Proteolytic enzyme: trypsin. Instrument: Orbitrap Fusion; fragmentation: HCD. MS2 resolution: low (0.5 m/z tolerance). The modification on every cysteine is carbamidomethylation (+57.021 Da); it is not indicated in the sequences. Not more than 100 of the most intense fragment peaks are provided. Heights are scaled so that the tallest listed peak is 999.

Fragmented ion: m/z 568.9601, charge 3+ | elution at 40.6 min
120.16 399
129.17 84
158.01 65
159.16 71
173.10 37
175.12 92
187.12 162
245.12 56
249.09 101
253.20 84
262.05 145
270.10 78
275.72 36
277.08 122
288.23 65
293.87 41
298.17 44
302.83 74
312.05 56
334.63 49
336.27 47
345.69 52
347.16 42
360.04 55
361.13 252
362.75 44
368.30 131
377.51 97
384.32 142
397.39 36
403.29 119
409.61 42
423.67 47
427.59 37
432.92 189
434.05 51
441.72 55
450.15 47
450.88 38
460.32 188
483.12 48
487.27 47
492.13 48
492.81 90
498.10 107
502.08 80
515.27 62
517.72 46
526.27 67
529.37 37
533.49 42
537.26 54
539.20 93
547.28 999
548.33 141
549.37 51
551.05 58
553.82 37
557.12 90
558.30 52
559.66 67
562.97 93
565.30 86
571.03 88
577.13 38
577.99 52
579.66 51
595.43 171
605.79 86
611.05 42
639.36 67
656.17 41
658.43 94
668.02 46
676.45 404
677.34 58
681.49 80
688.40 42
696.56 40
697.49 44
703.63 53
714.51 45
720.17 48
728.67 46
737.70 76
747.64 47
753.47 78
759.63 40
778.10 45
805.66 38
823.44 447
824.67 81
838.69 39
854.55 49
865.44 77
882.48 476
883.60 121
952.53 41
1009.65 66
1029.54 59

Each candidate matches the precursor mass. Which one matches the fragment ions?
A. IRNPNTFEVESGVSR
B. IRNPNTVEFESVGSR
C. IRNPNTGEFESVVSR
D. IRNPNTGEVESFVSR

(C)
b and y ions matched: 10 for A, 9 for B, 21 for C and 16 for D.

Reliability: very high
Peak assignments: 175.12 [y1+ +R]; 262.05 [y2+ +S]; 361.13 [y3+ +V]; 460.32 [y4+ +V]; 547.28 [y5+ +S]; 676.45 [y6+ +E]; 823.44 [y7+ +F]; 952.53 [y8+ +E]; 1009.65 [y9+ +G]; 270.10 [b2+ +IR]; 384.32 [b3+ +N]; 595.43 [b5+ +PN]; 753.47 [b7+ +TG]; 377.51 [b7++]; 882.48 [b8+ +E]; 1029.54 [b9+ +F]; 529.37 [y5-H2O+]; 658.43 [y6-H2O+]; 403.29 [y7-H2O++]; 253.20 [b2-NH3+]; 368.30 [b7-H2O++]; 432.92 [b8-H2O++]; 571.03 [b10-H2O++]; 562.97 [precursor-H2O+++]; 120.16 [imm. F]; 548.33 [y5+ iso1]; 677.34 [y6+ iso1]; 883.60 [b8+ iso1]